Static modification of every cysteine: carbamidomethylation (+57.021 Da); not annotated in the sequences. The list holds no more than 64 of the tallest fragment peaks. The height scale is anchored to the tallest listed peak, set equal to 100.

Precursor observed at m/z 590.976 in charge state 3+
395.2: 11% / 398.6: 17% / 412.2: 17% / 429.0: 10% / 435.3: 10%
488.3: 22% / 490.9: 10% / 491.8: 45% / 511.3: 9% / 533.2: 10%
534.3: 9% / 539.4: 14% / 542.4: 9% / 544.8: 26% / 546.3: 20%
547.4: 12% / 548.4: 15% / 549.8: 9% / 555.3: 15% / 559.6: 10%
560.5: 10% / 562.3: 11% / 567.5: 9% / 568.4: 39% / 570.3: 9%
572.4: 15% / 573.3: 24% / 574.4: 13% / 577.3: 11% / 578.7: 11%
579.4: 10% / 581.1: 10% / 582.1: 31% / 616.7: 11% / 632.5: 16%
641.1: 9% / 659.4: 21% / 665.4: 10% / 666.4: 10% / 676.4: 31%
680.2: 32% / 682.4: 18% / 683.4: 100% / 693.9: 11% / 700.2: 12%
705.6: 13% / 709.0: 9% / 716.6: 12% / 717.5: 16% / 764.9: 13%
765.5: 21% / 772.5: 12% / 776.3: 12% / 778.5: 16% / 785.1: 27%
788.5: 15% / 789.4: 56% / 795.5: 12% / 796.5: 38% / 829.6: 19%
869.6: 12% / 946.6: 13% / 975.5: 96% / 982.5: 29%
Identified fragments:
412.2	y3 +EQK[Label:13C(6)15N(2)]
511.3	y4 +V
568.4	y5 +G
683.4	y6 +D
796.5	y7 +L
982.5	y8 +W
491.8	y8^2
548.4	y9^2 +L
829.6	y14^2
577.3	b5
676.4	b6 +V
789.4	b7 +L
975.5	b8 +W
488.3	b8^2
680.2	b12^2
665.4	y6-H2O
Candidate: LGYDQVLWLDGVEQK[Label:13C(6)15N(2)] - high
Modifications: a heavy SILAC label on K15
Molecular formula: C75[13C]6H123N17[15N]2O25
Calculated monoisotopic mass: 1769.9079 Da
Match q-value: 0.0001

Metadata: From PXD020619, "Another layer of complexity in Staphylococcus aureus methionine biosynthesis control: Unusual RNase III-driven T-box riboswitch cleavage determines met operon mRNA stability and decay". The biological source of the sample is Staphylococcus aureus subsp. aureus str. Newman. Protein digestion was performed with trypsin. The peptide ions were fragmented by CID. Fragments were measured at unit resolution, so match them within 0.5 m/z.